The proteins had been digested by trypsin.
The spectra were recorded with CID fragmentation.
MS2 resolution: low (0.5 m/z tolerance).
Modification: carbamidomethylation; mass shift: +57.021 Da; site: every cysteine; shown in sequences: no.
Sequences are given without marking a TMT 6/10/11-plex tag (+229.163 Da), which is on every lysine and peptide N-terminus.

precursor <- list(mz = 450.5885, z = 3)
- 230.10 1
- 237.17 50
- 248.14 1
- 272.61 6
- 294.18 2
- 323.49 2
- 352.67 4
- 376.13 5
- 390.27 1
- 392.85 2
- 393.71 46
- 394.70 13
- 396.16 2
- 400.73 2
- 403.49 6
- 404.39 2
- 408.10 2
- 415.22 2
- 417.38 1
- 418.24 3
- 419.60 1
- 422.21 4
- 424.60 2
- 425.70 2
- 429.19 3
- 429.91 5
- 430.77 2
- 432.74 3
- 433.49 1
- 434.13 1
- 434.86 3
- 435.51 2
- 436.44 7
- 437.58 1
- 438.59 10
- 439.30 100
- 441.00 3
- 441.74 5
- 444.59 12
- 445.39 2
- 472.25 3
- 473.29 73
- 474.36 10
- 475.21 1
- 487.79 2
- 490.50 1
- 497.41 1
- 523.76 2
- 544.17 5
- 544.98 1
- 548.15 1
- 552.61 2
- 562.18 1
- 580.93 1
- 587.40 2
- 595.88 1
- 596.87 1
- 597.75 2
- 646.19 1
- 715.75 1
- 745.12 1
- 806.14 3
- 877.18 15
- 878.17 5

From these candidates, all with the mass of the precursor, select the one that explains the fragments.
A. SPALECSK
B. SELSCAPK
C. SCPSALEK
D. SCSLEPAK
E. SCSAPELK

Candidate B, SELSCAPK. Matched b and y ions stand at 2 for A, 10 for B, 2 for C, 6 for D and 4 for E.

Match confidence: secure, 98%
Matched peaks: 237.17: y(2)(2+), 272.61: y(3)(2+), 352.67: y(4)(2+), 376.13: y(1), 396.16: y(5)(2+), 403.49: b(5)(2+), 439.30: b(6)(2+), 444.59: precursor-H2O(3+), 473.29: y(2), 474.36: y(2) iso1, 544.17: y(3), 544.98: y(3) iso1, 806.14: b(5), 877.18: b(6), 878.17: b(6) iso1